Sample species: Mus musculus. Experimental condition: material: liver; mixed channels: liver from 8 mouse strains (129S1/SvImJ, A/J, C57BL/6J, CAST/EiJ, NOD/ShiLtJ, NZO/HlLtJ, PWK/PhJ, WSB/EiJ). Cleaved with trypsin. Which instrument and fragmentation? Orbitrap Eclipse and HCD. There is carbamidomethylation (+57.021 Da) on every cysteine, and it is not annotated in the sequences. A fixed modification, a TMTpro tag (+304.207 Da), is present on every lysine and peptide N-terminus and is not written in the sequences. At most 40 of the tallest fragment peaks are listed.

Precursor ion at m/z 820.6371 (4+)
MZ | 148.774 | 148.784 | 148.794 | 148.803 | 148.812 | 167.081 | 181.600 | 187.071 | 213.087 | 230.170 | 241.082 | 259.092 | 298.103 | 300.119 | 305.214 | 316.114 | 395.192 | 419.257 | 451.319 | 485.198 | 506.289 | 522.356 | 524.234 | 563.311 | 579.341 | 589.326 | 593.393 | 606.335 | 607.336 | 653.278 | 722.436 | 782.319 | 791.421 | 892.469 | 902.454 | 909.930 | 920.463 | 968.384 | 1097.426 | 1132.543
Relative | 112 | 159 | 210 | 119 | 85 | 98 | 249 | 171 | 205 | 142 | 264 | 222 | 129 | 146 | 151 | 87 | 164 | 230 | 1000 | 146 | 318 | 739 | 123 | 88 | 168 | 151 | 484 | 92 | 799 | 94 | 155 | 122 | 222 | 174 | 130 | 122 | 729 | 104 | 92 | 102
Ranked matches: {"NSTPSEPDSGQGPPAEEEEGEEEAAK": 0.90}
Elemental formula: C123[13C]14H213N31[15N]4O57 | Theoretical neutral mass: 3278.5196 Da | Cleavages seen: 11 of 25 | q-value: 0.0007 | Protein match: Hepatoma-derived growth factor (Hdgf, P51859) | Location: 198-223 | Protein's organism: Mus musculus | Observed mass: 3278.519 Da | Order not shown by the fragments: P4-S5, P7-D8, S9-G12, P13-E22
Fragment ions: 451.319: y(1), 607.336: b(3), 522.356: y(2), 920.463: b(6), 593.393: y(3), 506.289: b(2), 241.082: int(EE-H2O), 419.257: b(1), 259.092: int(EE), 791.421: b(5), 213.087: int(PD), 892.469: a(6), 187.071: int(EG), 579.341: a(3), 395.192: int(PPAE), 722.436: y(4), 305.214: cleaved tag, 589.326: b(3)-H2O, 485.198: int(PDSGQ), 300.119: int(PDS), 902.454: b(6)-H2O, 298.103: int(EEG-H2O), 524.234: int(PPAEE), 909.930: y(14)(2+), 1132.543: b(8), 653.278: int(PPAEEE), 316.114: int(EEG)